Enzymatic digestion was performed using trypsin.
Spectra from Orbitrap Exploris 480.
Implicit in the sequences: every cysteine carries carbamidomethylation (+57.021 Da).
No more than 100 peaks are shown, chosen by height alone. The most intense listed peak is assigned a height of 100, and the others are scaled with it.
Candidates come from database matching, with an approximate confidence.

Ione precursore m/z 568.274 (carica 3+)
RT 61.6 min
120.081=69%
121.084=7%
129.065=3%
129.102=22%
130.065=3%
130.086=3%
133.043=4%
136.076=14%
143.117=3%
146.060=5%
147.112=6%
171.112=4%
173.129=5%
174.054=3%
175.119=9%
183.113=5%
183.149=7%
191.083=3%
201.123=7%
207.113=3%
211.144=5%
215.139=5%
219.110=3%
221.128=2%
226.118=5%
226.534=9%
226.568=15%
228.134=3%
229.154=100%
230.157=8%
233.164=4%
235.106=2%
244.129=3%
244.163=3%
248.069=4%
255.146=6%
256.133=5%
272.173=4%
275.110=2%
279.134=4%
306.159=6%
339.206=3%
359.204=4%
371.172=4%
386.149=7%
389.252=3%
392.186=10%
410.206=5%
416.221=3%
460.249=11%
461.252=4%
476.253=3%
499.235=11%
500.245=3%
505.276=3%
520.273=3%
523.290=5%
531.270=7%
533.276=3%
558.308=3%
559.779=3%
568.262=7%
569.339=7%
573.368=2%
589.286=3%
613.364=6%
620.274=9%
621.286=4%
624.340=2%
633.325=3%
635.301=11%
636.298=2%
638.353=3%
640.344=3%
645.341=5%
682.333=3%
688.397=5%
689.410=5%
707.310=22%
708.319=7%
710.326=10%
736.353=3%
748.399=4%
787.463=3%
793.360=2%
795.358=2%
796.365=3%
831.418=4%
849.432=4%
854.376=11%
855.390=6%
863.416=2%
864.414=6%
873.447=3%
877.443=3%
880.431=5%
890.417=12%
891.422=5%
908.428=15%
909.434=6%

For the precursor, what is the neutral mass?
1701.800 Da; that is (m/z − 1.00728) times 3.

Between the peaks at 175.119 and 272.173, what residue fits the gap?
The observed gap, 97.054, agrees with the residue mass of proline (P), 97.053.

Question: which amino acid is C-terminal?
Arginine, written R.

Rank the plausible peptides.
DKLYDITFSCTSPR
Probability correct: 99%
Other possibilities: n/a

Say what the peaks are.
120.081 = imm. F, 121.084 = imm. F iso1, 133.043 = imm. C(cam), 136.076 = imm. Y, 175.119 = y1+, 226.118 = b2-H2O+, 244.129 = b2+, 255.146 = y2-NH3+, 272.173 = y2+, 339.206 = b3-H2O+, 359.204 = y3+, 416.221 = b7-H2O++, 460.249 = y4+, 461.252 = y4+ iso1, 520.273 = b4+, 533.276 = b9-H2O++, 620.274 = y5+, 635.301 = b5+, 707.310 = y6+, 708.319 = y6+ iso1, 748.399 = b6+, 831.418 = b7-H2O+, 849.432 = b7+, 854.376 = y7+

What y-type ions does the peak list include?
y1, y2, y3, y4, y5, y6 and y7.